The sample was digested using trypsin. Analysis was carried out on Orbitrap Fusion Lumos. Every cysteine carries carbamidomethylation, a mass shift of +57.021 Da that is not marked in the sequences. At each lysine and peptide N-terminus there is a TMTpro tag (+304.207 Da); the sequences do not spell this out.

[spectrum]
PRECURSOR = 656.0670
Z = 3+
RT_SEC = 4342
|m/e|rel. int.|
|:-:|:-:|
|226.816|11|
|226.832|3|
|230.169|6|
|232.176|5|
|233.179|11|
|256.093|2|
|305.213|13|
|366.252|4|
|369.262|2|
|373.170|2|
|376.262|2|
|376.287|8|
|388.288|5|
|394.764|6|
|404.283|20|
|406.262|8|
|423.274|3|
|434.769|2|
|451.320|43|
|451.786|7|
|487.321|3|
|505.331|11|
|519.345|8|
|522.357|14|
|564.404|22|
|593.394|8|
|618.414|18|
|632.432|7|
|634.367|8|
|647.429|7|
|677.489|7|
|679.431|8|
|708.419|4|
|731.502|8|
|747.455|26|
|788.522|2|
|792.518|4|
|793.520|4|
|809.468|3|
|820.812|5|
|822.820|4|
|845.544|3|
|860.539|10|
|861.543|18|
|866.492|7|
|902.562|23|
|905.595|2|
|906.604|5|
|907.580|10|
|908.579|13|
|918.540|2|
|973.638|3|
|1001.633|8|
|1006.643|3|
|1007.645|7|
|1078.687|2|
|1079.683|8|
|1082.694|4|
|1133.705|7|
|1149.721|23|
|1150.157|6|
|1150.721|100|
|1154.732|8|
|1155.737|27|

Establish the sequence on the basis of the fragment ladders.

The precursor has m/z 656.0670 and charge 3+, which gives a neutral mass of 1965.179 Da.

Starting from water plus a proton (19.018), the y series reads from the C-terminus:
y1 451.320: +432.302 = K(+304.21)
y2 522.357: +71.037 = A
y3 593.394: +71.037 = A
y4 708.419: +115.025 = a gap consistent with D
y5 809.468: +101.049 = T
y6 866.492: +57.024 = G
The gap from the last y ion to the whole peptide (MH+) is 1099.69, which corresponds to unidentified residues

From a start of one proton (1.007), the b ions read from the N-terminal end:
b1 404.283: +403.276 = V with the terminal +304.21
b2 505.331: +101.048 = T
b3 618.414: +113.083 = L/I
b4 731.502: +113.088 = L/I
b5 788.522: +57.020 = G
b6 845.544: +57.022 = G
b7 902.562: +57.018 = G
b8 1001.633: +99.071 = V

Between the cleavages of b 1001.633 and y 866.492, by the precursor mass: 99.07 = V

Combined: VTLLGGGVVGT<115.025>AAK. These steps give only the mass of each gap. L stands for leucine or isoleucine, which have the same mass.

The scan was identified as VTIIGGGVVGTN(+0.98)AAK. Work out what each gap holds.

The gap of 115.025 is N(+0.98), calculated 115.027.
The whole peptide comes to 1965.176 Da, against 1965.179 measured.

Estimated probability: 99%
What each peak is: y1 = 451.320 | y2 = 522.357 | y3 = 593.394 | y4 = 708.419 | y5 = 809.468 | y6 = 866.492 | b1 = 404.283 | b2 = 505.331 | b3 = 618.414 | b4 = 731.502 | b5 = 788.522 | b6 = 845.544 | b7 = 902.562 | b8 = 1001.633 | b2-H2O = 487.321 | b9-H2O = 1082.694 | a1 = 376.287 | a8 = 973.638 | internal VGTN(+0.98) = 373.170 | cleaved tag = 305.213